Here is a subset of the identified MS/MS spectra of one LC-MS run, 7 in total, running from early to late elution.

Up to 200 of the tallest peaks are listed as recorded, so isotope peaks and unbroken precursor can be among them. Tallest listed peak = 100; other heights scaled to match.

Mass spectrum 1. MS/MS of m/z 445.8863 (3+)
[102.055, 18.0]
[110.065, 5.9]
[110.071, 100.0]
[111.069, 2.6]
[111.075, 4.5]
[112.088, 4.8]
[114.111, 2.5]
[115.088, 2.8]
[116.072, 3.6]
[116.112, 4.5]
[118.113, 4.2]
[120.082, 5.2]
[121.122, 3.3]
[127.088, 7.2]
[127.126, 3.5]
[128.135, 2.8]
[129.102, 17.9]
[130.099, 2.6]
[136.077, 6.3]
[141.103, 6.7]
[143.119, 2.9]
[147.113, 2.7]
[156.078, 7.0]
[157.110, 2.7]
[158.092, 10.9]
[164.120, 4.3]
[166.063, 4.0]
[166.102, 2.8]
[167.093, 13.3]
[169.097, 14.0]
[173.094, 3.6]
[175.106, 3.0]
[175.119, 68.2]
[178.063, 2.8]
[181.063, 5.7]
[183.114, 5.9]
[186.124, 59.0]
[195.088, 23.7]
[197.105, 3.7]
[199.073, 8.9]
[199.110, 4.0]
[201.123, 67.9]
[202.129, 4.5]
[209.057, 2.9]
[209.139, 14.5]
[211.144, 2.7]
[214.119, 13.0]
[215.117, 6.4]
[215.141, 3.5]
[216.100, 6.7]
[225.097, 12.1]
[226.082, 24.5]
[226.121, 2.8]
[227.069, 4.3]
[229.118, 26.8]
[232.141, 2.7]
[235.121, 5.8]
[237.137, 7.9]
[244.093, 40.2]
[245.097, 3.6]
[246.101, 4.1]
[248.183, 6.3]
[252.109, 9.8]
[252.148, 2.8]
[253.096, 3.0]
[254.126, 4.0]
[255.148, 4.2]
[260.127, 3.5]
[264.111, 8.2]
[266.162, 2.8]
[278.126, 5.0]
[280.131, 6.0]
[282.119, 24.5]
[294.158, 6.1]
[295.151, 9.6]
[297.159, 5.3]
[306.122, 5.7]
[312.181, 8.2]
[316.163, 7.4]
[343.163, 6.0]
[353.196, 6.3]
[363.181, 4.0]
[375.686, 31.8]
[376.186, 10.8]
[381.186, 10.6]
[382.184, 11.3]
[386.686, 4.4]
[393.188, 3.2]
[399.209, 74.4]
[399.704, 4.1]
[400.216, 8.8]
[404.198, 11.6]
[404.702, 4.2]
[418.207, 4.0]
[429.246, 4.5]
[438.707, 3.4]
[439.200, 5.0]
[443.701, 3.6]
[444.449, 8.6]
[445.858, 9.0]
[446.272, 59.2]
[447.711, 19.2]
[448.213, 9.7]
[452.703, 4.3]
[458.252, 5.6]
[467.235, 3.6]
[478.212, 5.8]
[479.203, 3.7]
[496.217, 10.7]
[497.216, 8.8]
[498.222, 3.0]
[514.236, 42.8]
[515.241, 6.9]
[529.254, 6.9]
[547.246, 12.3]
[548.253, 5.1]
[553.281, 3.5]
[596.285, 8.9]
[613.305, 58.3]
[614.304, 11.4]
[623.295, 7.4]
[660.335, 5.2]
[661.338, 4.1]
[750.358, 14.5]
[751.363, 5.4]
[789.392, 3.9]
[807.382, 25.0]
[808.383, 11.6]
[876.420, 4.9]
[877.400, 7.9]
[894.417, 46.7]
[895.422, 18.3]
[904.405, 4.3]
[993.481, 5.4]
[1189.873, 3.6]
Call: VENVSGHVDSHR
Match confidence: almost certain, 99%
Ion assignments: 175.119 (y(1)+); 312.181 (y(2)+); 399.209 (y(3)+); 514.236 (y(4)+); 613.305 (y(5)+); 750.358 (y(6)+); 375.686 (y(6)++); 807.382 (y(7)+); 404.198 (y(7)++); 894.417 (y(8)+); 447.711 (y(8)++); 993.481 (y(9)+); 229.118 (b(2)+); 343.163 (b(3)+); 157.110 (y(1)-H2O+); 158.092 (y(1)-NH3+); 295.151 (y(2)-NH3+); 382.184 (y(3)-NH3+); 438.707 (y(8)-H2O++); 439.200 (y(8)-NH3++); 201.123 (a(2)+); 167.093 (int GH-CO); 186.124 (int NV-CO); 195.088 (int GH); 197.105 (int SH-CO); 214.119 (int NV); 225.097 (int SH); 226.082 (int EN-H2O); 244.093 (int EN); 282.119 (int SGH); 381.186 (int VSGH); 102.055 (imm. E); 110.071 (imm. H); 112.088 (imm. R-NH3); 111.075 (imm. H isotope); 245.097 (int EN isotope); 376.186 (y(6)++ isotope); 400.216 (y(3)+ isotope); 404.702 (y(7)++ isotope); 448.213 (y(8)++ isotope); 515.241 (y(4)+ isotope); 614.304 (y(5)+ isotope); 751.363 (y(6)+ isotope); 808.383 (y(7)+ isotope); 895.422 (y(8)+ isotope)

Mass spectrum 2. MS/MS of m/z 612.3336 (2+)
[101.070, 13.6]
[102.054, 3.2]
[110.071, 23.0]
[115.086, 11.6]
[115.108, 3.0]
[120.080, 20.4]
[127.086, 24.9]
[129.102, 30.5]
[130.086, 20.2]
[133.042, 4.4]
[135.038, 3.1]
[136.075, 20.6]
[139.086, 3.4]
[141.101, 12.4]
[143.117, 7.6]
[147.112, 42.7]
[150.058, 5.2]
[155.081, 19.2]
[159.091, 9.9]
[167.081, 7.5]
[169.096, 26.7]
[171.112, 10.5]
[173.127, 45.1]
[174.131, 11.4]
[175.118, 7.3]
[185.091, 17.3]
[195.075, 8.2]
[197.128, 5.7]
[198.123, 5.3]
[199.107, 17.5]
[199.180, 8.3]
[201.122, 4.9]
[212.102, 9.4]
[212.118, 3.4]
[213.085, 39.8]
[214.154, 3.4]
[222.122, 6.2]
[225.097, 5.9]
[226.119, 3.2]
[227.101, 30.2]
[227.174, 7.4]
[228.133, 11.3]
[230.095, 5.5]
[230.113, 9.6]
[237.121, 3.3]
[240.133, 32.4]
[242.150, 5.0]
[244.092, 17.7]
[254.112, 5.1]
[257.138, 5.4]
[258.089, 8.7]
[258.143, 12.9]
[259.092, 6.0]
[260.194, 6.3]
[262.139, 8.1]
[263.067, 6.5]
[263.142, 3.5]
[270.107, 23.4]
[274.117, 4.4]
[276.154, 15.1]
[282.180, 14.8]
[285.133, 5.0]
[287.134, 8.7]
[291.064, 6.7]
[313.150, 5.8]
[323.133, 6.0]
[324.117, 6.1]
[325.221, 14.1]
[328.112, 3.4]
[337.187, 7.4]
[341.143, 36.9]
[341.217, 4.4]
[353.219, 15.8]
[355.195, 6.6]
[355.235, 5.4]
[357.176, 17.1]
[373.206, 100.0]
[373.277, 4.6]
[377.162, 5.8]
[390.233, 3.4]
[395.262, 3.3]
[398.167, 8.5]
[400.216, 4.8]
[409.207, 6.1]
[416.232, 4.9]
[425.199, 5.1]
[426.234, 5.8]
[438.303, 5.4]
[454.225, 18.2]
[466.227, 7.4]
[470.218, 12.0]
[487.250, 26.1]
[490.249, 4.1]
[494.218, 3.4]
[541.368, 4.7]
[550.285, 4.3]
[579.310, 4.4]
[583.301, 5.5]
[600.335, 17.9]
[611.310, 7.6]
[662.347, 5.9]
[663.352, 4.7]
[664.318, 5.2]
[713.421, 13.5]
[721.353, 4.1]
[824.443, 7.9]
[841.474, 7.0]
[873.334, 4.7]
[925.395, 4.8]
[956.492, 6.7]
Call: LGPDQLLNPEK
Match confidence: almost certain, 99%
Ion assignments: 147.112 (y(1)+); 276.154 (y(2)+); 373.206 (y(3)+); 487.250 (y(4)+); 600.335 (y(5)+); 713.421 (y(6)+); 841.474 (y(7)+); 956.492 (y(8)+); 171.112 (b(2)+); 129.102 (y(1)-H2O+); 130.086 (y(1)-NH3+); 258.143 (y(2)-H2O+); 355.195 (y(3)-H2O+); 470.218 (y(4)-NH3+); 583.301 (y(5)-NH3+); 824.443 (y(7)-NH3+); 494.218 (b(5)-NH3+); 143.117 (a(2)+); 270.107 (int GPD); 341.143 (int PDQ); 341.217 (int LLN); 355.235 (int QLL); 357.176 (int DQL); 398.167 (int GPDQ); 454.225 (int PDQL); 101.070 (imm. Q); 102.054 (imm. E)

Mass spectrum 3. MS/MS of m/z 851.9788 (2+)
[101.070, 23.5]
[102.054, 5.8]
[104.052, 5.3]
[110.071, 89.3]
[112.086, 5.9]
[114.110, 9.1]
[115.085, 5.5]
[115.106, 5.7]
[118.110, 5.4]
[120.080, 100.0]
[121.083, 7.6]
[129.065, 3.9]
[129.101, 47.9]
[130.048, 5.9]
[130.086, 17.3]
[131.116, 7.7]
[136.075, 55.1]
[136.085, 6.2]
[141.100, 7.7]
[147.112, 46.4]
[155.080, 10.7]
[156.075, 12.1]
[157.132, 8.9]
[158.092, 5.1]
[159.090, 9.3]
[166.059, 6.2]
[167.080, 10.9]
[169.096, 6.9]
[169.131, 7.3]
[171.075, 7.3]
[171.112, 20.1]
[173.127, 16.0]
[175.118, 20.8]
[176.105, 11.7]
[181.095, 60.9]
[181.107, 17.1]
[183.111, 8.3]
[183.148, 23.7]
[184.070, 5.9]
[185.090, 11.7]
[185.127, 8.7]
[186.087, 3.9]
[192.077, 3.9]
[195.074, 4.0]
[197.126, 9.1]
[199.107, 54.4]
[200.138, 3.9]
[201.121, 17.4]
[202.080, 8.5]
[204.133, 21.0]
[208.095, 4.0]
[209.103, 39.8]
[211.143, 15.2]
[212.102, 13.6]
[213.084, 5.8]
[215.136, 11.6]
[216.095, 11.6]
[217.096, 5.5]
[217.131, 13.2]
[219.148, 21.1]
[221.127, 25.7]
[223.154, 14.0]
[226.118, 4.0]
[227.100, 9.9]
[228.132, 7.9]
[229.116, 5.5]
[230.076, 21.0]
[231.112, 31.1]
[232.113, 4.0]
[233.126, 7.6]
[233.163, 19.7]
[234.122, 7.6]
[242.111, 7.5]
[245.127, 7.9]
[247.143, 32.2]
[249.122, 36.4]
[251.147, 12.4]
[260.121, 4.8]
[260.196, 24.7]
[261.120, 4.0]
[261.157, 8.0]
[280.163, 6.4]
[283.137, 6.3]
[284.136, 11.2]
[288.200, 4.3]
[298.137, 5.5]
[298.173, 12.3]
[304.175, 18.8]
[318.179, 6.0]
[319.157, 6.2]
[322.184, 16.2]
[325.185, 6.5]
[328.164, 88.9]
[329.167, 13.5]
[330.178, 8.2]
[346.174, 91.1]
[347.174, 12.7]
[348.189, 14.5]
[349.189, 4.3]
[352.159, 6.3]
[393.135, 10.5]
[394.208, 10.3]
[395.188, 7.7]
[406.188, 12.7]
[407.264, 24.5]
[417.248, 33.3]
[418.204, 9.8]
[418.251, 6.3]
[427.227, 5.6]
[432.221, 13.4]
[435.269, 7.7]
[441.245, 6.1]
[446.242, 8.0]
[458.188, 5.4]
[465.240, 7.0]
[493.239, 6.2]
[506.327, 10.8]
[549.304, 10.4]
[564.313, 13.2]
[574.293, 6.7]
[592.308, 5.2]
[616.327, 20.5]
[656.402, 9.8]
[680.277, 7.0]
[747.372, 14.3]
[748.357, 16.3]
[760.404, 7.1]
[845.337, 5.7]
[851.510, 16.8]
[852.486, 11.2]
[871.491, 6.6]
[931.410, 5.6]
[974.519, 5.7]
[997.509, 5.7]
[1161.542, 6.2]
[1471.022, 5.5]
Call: HALLGGPNITIPISDGK
Match confidence: almost certain, 99%
Ion assignments: 147.112 (y(1)+); 204.133 (y(2)+); 319.157 (y(3)+); 406.188 (y(4)+); 616.327 (y(6)+); 209.103 (b(2)+); 322.184 (b(3)+); 435.269 (b(4)+); 549.304 (b(6)+); 760.404 (b(8)+); 974.519 (b(10)+); 129.101 (y(1)-H2O+); 130.086 (y(1)-NH3+); 304.175 (b(3)-H2O+); 181.107 (a(2)+); 110.071 (imm. H)

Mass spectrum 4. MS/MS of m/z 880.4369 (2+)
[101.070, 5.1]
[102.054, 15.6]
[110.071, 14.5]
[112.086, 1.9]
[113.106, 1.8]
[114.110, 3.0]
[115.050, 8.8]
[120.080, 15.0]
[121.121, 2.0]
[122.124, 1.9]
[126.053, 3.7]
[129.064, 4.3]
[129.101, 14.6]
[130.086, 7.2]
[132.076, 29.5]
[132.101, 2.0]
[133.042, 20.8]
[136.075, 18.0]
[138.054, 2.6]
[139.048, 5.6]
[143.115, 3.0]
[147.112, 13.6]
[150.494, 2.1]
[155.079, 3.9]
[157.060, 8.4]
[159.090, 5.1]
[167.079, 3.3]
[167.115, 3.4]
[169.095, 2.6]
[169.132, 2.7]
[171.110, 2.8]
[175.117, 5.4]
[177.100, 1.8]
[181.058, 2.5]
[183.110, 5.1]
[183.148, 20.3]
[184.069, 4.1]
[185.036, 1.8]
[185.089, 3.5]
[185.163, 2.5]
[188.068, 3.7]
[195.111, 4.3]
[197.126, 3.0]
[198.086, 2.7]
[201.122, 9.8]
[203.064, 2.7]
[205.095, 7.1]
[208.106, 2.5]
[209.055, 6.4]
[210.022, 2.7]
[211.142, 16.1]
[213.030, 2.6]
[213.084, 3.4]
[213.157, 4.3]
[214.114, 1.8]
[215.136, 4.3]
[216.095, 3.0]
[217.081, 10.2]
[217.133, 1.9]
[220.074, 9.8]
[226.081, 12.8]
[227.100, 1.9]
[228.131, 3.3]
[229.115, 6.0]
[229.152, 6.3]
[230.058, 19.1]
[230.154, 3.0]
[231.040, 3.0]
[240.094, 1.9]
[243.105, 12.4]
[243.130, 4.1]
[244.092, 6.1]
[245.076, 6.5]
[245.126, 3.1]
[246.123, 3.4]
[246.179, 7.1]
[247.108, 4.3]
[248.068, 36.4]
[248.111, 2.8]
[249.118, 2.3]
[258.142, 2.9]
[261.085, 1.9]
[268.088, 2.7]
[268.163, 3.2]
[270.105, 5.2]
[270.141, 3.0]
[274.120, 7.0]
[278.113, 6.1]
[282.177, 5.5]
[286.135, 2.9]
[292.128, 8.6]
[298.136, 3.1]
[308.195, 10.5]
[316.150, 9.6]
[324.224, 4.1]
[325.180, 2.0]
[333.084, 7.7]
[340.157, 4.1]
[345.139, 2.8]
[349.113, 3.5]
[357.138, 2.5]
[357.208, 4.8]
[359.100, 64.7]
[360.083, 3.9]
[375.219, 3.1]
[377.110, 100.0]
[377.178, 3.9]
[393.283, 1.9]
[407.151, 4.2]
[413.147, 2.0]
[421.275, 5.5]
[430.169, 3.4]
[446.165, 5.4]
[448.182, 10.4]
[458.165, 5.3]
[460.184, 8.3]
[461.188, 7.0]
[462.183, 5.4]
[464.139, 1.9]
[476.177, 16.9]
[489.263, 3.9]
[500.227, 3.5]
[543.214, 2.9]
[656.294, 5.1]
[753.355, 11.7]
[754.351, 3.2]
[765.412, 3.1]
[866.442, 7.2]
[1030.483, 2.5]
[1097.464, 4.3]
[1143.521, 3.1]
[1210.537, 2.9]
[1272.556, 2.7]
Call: NQPPILC[Carbamidomethyl]GDLYNEVK
Match confidence: highly likely, 90%
Ion assignments: 147.112 (y(1)+); 246.179 (y(2)+); 375.219 (y(3)+); 489.263 (y(4)+); 765.412 (y(6)+); 1097.464 (y(9)+); 243.105 (b(2)+); 340.157 (b(3)+); 129.101 (y(1)-H2O+); 130.086 (y(1)-NH3+); 229.152 (y(2)-NH3+); 357.208 (y(3)-H2O+); 226.081 (b(2)-NH3+); 101.070 (imm. Q); 102.054 (imm. E); 133.042 (imm. C(cam)); 136.075 (imm. Y)

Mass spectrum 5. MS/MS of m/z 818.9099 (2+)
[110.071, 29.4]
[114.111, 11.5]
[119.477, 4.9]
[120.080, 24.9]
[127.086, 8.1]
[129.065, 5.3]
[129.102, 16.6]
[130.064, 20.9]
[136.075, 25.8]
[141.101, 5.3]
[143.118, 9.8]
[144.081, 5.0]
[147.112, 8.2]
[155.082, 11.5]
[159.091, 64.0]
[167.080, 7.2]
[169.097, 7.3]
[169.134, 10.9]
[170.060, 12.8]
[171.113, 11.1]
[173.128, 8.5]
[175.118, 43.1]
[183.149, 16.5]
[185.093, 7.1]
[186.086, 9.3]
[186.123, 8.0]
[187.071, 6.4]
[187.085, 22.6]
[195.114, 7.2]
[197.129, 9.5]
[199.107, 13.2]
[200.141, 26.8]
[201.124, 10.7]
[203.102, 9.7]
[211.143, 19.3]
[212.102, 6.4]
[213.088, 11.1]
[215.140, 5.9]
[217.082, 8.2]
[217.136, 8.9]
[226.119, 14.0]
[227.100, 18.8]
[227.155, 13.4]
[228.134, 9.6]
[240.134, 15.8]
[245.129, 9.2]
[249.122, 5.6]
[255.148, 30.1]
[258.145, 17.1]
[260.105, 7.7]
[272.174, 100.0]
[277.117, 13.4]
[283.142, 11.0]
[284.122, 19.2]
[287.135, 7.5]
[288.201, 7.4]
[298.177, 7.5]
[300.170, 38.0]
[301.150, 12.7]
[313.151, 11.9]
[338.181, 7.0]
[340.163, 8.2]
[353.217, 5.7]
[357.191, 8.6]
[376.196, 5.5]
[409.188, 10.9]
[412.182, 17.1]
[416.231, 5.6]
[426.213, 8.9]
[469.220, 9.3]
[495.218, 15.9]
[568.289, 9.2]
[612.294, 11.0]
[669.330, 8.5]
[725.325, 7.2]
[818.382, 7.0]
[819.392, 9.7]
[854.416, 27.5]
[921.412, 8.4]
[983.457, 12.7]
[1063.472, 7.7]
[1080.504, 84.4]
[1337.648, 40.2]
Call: WIGSIPEGQTVMYR
Match confidence: almost certain, 99%
Ion assignments: 175.118 (y(1)+); 338.181 (y(2)+); 469.220 (y(3)+); 568.289 (y(4)+); 669.330 (y(5)+); 854.416 (y(7)+); 983.457 (y(8)+); 1080.504 (y(9)+); 1337.648 (y(12)+); 300.170 (b(2)+); 357.191 (b(3)+); 1063.472 (y(9)-NH3+); 426.213 (b(4)-H2O+); 272.174 (a(2)+); 240.134 (int IGS-H2O); 258.145 (int IGS); 284.122 (int PEG); 287.135 (int GQT); 298.177 (int SIP); 412.182 (int PEGQ); 612.294 (int PEGQTV); 136.075 (imm. Y); 159.091 (imm. W)

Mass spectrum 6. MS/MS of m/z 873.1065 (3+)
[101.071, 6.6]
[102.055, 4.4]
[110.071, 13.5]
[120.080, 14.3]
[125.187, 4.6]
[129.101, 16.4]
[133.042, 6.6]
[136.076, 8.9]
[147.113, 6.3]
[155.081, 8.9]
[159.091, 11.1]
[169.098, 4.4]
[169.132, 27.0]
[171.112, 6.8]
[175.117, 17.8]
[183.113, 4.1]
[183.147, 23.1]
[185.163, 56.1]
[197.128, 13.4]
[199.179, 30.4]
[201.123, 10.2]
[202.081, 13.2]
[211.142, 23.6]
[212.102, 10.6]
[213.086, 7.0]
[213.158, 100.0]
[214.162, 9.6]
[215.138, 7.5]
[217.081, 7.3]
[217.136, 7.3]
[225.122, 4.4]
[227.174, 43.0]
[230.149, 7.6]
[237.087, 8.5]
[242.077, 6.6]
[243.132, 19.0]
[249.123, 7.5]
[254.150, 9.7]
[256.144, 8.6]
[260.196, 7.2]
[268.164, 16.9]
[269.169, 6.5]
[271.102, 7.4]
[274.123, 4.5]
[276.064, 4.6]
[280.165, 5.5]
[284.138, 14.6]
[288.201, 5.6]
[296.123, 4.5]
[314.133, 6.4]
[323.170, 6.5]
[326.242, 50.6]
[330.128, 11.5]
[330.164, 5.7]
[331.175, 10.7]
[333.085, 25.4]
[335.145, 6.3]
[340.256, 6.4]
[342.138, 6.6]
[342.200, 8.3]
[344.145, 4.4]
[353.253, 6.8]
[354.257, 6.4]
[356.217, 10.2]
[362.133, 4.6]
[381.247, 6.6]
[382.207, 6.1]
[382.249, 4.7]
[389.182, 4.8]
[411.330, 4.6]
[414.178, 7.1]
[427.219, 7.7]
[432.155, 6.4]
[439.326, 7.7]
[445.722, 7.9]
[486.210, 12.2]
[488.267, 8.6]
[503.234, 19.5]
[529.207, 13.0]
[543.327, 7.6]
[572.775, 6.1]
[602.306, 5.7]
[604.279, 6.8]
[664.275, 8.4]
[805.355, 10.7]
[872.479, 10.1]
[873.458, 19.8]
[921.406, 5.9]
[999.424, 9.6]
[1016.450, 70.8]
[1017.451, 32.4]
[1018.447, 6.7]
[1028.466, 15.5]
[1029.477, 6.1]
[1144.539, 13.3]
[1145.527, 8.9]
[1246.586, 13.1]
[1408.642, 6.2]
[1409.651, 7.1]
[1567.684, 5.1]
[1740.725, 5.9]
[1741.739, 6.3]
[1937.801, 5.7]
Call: LVLILEPVGC[Carbamidomethyl]DYTKPNSNTPAC[Carbamidomethyl]R
Match confidence: almost certain, 99%
Ion assignments: 175.117 (y(1)+); 335.145 (y(2)+); 503.234 (y(4)+); 604.279 (y(5)+); 805.355 (y(7)+); 1016.450 (y(9)+); 1144.539 (y(10)+); 572.775 (y(10)++); 1408.642 (y(12)+); 1740.725 (y(15)+); 213.158 (b(2)+); 326.242 (b(3)+); 439.326 (b(4)+); 486.210 (y(4)-NH3+); 999.424 (y(9)-NH3+); 185.163 (a(2)+); 411.330 (a(4)+); 254.150 (int PVG); 333.085 (int GC[Carbamidomethyl]D); 340.256 (int LIL); 356.217 (int ILE); 414.178 (int PVGC[Carbamidomethyl]); 102.055 (imm. E); 133.042 (imm. C(cam)); 136.076 (imm. Y); 214.162 (b(2)+ isotope); 1017.451 (y(9)+ isotope); 1018.447 (y(9)+ 2nd isotope); 1409.651 (y(12)+ isotope); 1741.739 (y(15)+ isotope)

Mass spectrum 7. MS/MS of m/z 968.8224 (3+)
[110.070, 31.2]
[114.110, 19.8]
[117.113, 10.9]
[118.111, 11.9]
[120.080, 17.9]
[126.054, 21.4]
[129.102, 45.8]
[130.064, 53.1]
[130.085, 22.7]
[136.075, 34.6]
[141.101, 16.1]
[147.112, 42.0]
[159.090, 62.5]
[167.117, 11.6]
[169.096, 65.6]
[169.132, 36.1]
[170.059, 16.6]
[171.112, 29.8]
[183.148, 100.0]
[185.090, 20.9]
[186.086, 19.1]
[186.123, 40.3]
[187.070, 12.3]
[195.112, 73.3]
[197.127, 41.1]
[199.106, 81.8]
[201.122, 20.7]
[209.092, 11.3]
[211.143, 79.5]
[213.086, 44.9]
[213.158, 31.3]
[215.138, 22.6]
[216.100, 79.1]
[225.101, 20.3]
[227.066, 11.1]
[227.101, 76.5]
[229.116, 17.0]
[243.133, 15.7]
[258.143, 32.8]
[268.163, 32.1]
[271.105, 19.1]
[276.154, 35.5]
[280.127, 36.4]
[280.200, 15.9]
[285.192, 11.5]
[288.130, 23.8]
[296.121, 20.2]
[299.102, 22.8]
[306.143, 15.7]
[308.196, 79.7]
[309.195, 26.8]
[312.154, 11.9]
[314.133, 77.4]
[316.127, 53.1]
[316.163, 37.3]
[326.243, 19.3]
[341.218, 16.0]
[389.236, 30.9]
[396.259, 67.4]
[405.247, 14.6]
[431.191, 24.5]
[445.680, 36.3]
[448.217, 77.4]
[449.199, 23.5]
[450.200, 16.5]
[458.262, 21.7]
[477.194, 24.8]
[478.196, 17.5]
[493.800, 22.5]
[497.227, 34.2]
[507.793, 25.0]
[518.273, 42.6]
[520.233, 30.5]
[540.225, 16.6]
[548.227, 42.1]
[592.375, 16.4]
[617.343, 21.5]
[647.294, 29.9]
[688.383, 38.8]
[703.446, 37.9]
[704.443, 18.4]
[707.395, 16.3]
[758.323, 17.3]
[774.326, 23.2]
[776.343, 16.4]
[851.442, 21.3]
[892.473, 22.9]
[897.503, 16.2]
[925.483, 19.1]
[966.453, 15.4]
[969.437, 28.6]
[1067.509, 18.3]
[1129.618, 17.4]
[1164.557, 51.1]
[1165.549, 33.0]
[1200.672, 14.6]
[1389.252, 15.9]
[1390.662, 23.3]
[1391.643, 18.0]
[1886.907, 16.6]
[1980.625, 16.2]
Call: WEPPIPLGKPDVNAPEPTDYAVELEK
Match confidence: highly likely, 90%
Ion assignments: 147.112 (y(1)+); 276.154 (y(2)+); 389.236 (y(3)+); 518.273 (y(4)+); 617.343 (y(5)+); 688.383 (y(6)+); 851.442 (y(7)+); 966.453 (y(8)+); 1067.509 (y(9)+); 1164.557 (y(10)+); 1390.662 (y(12)+); 1886.907 (y(17)+); 316.127 (b(2)+); 129.102 (y(1)-H2O+); 130.085 (y(1)-NH3+); 258.143 (y(2)-H2O+); 288.130 (a(2)+); 136.075 (imm. Y); 159.090 (imm. W)

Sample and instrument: The study's record names Rattus norvegicus and Clonorchis sinensis. Recorded for this sample: time: adult stage. Proteins were subjected to digestion with trypsin. Instrument | LTQ Orbitrap Elite.